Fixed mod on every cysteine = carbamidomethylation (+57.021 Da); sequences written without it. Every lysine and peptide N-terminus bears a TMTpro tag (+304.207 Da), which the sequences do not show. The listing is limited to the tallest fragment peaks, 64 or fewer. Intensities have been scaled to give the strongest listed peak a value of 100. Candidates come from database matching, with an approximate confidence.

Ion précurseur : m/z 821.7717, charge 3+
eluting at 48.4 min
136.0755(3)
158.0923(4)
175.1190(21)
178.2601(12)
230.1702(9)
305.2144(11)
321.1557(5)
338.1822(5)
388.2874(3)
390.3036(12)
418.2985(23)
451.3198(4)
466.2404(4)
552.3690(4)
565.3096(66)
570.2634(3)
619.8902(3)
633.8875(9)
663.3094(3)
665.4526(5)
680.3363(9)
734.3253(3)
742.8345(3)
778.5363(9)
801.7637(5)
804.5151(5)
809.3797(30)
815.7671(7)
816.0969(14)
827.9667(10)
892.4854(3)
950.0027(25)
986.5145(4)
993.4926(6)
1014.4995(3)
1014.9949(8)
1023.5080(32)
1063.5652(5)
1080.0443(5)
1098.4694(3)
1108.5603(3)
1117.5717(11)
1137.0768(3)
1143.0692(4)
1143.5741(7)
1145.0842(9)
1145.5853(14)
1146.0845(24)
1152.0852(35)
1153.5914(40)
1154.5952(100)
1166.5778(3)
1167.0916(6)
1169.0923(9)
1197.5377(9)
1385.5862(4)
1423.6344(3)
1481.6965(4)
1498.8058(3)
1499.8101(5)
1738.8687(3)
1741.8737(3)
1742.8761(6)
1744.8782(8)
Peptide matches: {"LPAKPEVSSDEDVQYR + a sodium ion in place of a proton (+21.982 Da) (site open)": "fairly confident, 90%"}
Protein: Trifunctional enzyme subunit alpha, mitochondrial (Hadha, Q8BMS1)
Neutral mass: 2462.293 Da
Fragment annotation:
136.0755(3) = imm. Y
158.0923(4) = y1-NH3
175.1190(21) = y1
178.2601(12) = ?
230.1702(9) = ?
305.2144(11) = tag ion
321.1557(5) = y2-NH3
338.1822(5) = y2
388.2874(3) = ?
390.3036(12) = a1
418.2985(23) = b1
451.3198(4) = ?
466.2404(4) = y3
552.3690(4) = ?
565.3096(66) = y4
570.2634(3) = ?
619.8902(3) = ?
633.8875(9) = b6²⁺
663.3094(3) = y5-NH3
665.4526(5) = ?
680.3363(9) = y5
734.3253(3) = ?
742.8345(3) = ?
778.5363(9) = ?
801.7637(5) = ?
804.5151(5) = ?
809.3797(30) = y6
815.7671(7) = p-H2O³⁺
816.0969(14) = p-NH3³⁺
827.9667(10) = b10²⁺
892.4854(3) = b11²⁺
950.0027(25) = b12²⁺
986.5145(4) = ?
993.4926(6) = ?
1014.4995(3) = y15-H2O²⁺
1014.9949(8) = y15-NH3²⁺
1023.5080(32) = y15²⁺
1063.5652(5) = b14²⁺
1080.0443(5) = ?
1098.4694(3) = y9
1108.5603(3) = ?
1117.5717(11) = ?
1137.0768(3) = ?
1143.0692(4) = ?
1143.5741(7) = ?
1145.0842(9) = ?
1145.5853(14) = ?
1146.0845(24) = ?
1152.0852(35) = ?
1153.5914(40) = ?
1154.5952(100) = ?
1166.5778(3) = ?
1167.0916(6) = ?
1169.0923(9) = ?
1197.5377(9) = y10
1385.5862(4) = ?
1423.6344(3) = ?
1481.6965(4) = ?
1498.8058(3) = ?
1499.8101(5) = ?
1738.8687(3) = ?
1741.8737(3) = ?
1742.8761(6) = ?
1744.8782(8) = ?

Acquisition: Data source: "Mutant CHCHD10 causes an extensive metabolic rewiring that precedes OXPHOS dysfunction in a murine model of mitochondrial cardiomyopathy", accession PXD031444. Taxon: Mus musculus. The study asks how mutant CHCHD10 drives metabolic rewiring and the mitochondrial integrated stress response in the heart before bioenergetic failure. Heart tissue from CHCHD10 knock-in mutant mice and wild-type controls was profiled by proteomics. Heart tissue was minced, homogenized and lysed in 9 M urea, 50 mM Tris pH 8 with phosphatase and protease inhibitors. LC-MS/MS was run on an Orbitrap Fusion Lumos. Recorded for this sample: material: heart. The enzyme used for digestion was trypsin. For these measurements the instrument was Orbitrap Fusion Lumos and fragmentation was done by HCD.